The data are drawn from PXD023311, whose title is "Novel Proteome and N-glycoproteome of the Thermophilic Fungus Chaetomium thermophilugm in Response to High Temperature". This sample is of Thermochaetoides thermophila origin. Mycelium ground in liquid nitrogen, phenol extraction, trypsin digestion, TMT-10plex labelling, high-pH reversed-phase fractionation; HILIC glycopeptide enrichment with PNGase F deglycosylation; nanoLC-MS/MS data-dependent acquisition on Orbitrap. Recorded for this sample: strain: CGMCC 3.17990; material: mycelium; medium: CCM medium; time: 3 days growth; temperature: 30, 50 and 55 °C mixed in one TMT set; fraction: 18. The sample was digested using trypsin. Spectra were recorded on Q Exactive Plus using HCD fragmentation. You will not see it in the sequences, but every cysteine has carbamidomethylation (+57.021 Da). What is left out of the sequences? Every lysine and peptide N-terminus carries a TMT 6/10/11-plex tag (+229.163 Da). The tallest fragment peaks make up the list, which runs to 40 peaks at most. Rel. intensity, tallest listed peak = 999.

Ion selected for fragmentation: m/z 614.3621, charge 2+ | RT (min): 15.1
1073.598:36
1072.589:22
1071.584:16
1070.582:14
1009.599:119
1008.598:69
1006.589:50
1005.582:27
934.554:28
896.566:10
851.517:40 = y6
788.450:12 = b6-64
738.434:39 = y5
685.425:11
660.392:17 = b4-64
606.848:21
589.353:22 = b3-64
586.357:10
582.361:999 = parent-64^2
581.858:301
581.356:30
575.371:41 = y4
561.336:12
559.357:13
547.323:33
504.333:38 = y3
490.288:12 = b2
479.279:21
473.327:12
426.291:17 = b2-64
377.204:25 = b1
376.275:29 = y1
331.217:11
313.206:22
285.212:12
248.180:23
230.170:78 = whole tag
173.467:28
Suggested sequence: M[Oxidation]LYAGAK
Reliability: 90%
Next best: n/a
PTMs: oxidation on M1
Elemental formula: C50[13C]8H96N10[15N]2O14S
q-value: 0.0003
Taxon: Chaetomium thermophilum
Neutral mass: 1226.710 Da
Order taken from the database: G5-A6